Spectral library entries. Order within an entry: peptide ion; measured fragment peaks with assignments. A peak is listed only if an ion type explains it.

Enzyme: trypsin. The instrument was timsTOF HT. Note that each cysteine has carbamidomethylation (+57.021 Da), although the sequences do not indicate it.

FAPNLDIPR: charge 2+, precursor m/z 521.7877
212.104,23 (PN internal)
272.175,52 (y2)
385.258,138 (y3)
404.228,23 (y7-NH3^2)
440.219,27 (PNLD internal)
500.281,185 (y4)
613.369,330 (y5)
710.383,71 (y6-NH3)
727.413,405 (y6)
824.467,999 (y7)
895.503,33 (y8)
Conf.: 0.99

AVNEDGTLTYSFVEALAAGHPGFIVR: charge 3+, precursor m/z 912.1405
285.151,65 (b3)
359.121,137 (NED internal)
386.206,40 (a4)
414.196,70 (b4)
529.226,144 (b5)
669.282,82 (b7-H2O)
688.415,234 (y6)
782.375,123 (b8-H2O)
792.439,54 (y15^2)
800.379,74 (b8)
825.473,79 (y7)
882.492,124 (y8)
917.494,183 (y17^2)
953.536,109 (y9)
1024.560,207 (y10)
1137.646,58 (y11)
1152.599,49 (y22-NH3^2)
1225.616,135 (y23^2)
1583.877,91 (y15)
1670.906,404 (y16)
1833.961,231 (y17)
1935.013,999 (y18)
2048.088,520 (y19)
2131.133,48 (y20-H2O)
2206.170,514 (y21)
2321.207,471 (y22)
2432.236,51 (y23-H2O)
2450.230,215 (y23)
2546.281,284 (y24-H2O)
2564.285,808 (y24)
2663.336,64 (y25)
2734.396,637 (parent)
Conf.: 0.99

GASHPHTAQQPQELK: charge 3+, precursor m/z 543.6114
294.140,55 (b6^2)
325.160,89 (a4)
335.144,69 (b4-H2O)
353.159,62 (b4)
508.239,153 (b10^2)
535.263,72 (PHTAQ internal)
537.932,106 (parent-NH3^3)
587.260,54 (b6)
614.349,614 (y5)
630.321,62 (y11-NH3^2)
638.836,135 (y11^2)
685.315,60 (b13^2)
688.319,52 (b7)
698.866,51 (y12-NH3^2)
725.387,153 (y6-NH3)
741.340,115 (b8-H2O)
750.882,142 (y13^2)
759.352,216 (b8)
852.451,114 (y7-H2O)
853.432,51 (y7-NH3)
870.467,91 (y7)
887.417,317 (b9)
997.467,90 (b10-H2O)
1015.475,125 (b10)
1276.662,348 (y11)
1500.766,185 (y13)
1628.820,999 (parent)
Conf.: 0.99